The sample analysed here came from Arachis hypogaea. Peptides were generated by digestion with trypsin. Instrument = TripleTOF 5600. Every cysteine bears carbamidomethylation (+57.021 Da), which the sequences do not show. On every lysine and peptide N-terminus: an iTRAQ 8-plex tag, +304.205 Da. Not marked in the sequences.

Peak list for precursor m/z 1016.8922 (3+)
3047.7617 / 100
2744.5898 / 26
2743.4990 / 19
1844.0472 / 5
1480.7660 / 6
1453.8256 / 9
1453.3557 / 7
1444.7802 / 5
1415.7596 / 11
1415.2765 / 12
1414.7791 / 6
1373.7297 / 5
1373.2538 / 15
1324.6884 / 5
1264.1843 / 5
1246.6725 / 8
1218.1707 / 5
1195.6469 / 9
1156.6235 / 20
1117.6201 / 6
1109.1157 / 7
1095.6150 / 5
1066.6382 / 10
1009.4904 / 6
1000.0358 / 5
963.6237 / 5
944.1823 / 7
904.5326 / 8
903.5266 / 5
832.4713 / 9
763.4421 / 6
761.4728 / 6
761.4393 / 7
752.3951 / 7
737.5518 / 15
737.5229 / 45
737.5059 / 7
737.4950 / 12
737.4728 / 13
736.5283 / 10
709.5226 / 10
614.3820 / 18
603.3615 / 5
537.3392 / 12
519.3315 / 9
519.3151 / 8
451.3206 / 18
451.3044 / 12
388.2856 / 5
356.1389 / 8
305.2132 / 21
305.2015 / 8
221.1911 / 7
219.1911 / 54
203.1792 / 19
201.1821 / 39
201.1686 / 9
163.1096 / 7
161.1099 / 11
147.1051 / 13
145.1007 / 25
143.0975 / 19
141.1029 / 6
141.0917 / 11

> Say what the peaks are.
305.2132 -> whole tag, 451.3206 -> y1, 603.3615 -> b5^2, 614.3820 -> y2, 709.5226 -> a1, 737.5059 -> b1, 761.4393 -> y3, 832.4713 -> y4, 903.5266 -> y5, 963.6237 -> b3, 1109.1157 -> b11^2, 1156.6235 -> y14^2, 1195.6469 -> y7, 1218.1707 -> b13^2, 1324.6884 -> y8

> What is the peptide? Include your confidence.
KPEEISKEEYAAFYK (0.99)

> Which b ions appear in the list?
b1, b3, b5, b11 and b13.

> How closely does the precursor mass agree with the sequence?
Against the calculated m/z of 1016.9158, the error is -23.2 ppm.